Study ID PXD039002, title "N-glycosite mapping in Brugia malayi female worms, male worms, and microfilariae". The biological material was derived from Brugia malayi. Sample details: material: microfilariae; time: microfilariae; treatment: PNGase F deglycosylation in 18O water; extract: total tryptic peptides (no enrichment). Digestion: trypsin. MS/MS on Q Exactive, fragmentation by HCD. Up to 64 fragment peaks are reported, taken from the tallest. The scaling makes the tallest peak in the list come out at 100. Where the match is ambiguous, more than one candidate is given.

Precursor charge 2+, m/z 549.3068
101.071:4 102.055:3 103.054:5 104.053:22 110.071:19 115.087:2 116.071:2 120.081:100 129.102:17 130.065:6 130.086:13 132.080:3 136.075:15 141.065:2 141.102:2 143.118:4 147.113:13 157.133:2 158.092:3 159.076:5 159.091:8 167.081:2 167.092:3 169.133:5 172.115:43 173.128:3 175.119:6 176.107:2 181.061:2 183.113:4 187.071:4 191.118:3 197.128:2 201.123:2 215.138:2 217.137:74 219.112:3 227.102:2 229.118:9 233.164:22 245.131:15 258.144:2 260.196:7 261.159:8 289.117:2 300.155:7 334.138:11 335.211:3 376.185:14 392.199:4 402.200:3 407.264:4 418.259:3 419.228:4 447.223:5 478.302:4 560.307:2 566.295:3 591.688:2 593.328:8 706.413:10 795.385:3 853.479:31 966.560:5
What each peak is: 147.11 y1 | 260.20 y2 | 407.26 y3 | 478.30 y4 | 593.33 y5 | 706.41 y6 | 853.48 y7 | 966.56 y8 | 245.13 b2 | 392.20 b3 | 129.10 y1-H2O | 130.09 y1-NH3 | 217.14 a2 | 159.08 int. DA-CO | 187.07 int. DA | 191.12 int. AF-CO | 201.12 int. LD-CO | 219.11 int. AF | 229.12 int. LD | 233.16 int. LF-CO | 261.16 int. LF | 300.16 int. LDA | 334.14 int. DAF | 376.19 int. FLD | 447.22 int. FLDA | 104.05 imm. M | 120.08 imm. F
Shortlist: {"MLFLDAFLK": "99%"}
PTMs: none
Molecular formula: C54H84N10O12S
Matched intensity: 70%
Cleavages seen: 8 of 8
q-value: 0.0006
Protein match: Innexin (Bma-inx-13, A0A4E9FKJ5)
Position in protein: 1-9
Protein's organism: Brugia malayi
Order not shown by the fragments: none